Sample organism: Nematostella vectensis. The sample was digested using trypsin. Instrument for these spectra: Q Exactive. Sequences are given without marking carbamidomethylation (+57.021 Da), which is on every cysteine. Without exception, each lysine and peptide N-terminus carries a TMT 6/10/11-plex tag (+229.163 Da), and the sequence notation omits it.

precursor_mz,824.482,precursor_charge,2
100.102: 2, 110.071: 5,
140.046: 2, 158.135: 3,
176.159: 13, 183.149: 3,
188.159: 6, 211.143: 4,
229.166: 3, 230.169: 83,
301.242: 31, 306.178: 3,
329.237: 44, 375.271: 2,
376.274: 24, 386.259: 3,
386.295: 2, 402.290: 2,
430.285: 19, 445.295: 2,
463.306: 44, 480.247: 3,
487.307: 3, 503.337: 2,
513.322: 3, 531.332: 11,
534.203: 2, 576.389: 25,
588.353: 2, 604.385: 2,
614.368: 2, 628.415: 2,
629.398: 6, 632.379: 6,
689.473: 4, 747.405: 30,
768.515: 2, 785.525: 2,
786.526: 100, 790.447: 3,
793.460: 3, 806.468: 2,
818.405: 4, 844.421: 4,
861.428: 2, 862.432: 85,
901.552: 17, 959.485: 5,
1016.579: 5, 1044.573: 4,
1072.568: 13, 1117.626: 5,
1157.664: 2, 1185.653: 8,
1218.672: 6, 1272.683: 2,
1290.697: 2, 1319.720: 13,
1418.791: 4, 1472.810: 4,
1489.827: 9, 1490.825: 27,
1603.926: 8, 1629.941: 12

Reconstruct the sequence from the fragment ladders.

The neutral mass calculated from the precursor m/z 824.482 and charge 2+ is 1646.949 Da.

y series, read from the C-terminus, starting from water plus a proton (19.018):
y1 376.274: +357.256 = K(+229.16)
y2 463.306: +87.032 = S
y3 576.389: +113.083 = L/I
y4 689.473: +113.084 = L/I
y5 786.526: +97.053 = P
y6 901.552: +115.026 = D
y7 1016.579: +115.027 = D
y8 1117.626: +101.047 = T
y9 1218.672: +101.046 = T
y10 1319.720: +101.048 = T
Step from the last y ion to MH+: 328.24 = V with the terminal +229.16

The b ions, taken from the N-terminus, build up from a proton (1.007):
b1 329.237: +328.230 = V with the terminal +229.16
b2 430.285: +101.048 = T
b3 531.332: +101.047 = T
b4 632.379: +101.047 = T
b5 747.405: +115.026 = D
b6 862.432: +115.027 = D
b7 959.485: +97.053 = P
b8 1072.568: +113.083 = L/I
b9 1185.653: +113.085 = L/I
b10 1272.683: +87.030 = S
Spacing between the final b ion and MH+ minus water: 357.26 = K(+229.16)

VTTTDDPIISK matches; calculated mass 1646.950 Da. The mass differences alone cannot distinguish L from I.

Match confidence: 0.99
Matched peaks: 183.149 (int(PI-CO)), 211.143 (int(PI)), 230.169 (intact tag), 301.242 (a1), 329.237 (b1), 376.274 (y1), 402.290 (a2), 430.285 (b2), 445.295 (y2-H2O), 463.306 (y2), 503.337 (a3), 513.322 (b3-H2O), 531.332 (b3), 576.389 (y3), 604.385 (a4), 614.368 (b4-H2O), 632.379 (b4), 689.473 (y4), 747.405 (b5), 768.515 (y5-H2O), 786.526 (y5), 844.421 (b6-H2O), 862.432 (b6), 901.552 (y6), 959.485 (b7), 1016.579 (y7), 1044.573 (a8), 1072.568 (b8), 1117.626 (y8), 1157.664 (a9), 1185.653 (b9), 1218.672 (y9), 1272.683 (b10), 1319.720 (y10)